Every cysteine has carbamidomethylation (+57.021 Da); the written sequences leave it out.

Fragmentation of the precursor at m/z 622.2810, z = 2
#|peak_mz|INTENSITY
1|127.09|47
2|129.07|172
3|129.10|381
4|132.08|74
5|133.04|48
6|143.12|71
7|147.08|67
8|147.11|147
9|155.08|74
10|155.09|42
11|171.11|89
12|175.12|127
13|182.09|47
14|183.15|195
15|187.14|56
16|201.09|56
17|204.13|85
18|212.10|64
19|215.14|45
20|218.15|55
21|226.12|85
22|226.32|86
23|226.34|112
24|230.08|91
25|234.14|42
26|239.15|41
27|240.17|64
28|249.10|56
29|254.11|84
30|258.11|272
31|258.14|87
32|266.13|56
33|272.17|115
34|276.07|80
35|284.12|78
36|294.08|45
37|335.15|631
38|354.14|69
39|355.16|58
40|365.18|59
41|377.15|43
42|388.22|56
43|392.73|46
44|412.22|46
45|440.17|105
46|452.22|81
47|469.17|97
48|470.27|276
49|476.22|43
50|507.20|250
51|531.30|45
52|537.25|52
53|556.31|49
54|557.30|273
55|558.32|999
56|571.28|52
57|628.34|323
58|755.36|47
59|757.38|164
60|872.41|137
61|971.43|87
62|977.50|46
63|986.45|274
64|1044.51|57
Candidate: EQNDEASPTPR
Estimated confidence: 99%
Modified residues: none
Chemical formula: C49H78N16O22
Mass error: -0.2 ppm
Cleavages seen: 8 of 10
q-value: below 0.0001
Measured neutral mass: 1242.547 Da
Annotation: 175.12 = y1; 258.11 = b2; 272.17 = y2; 354.14 = b3-H2O; 469.17 = b4-H2O; 470.27 = y4; 557.30 = y5; 628.34 = y6; 757.38 = y7; 872.41 = y8; 986.45 = y9

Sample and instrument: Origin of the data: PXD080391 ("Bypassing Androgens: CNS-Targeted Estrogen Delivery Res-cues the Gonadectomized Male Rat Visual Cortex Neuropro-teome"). The biological material was derived from Rattus norvegicus. Sample details: strain: Brown Norway; material: visual cortex. The proteins had been digested by trypsin. Spectra were acquired on Orbitrap Exploris 480.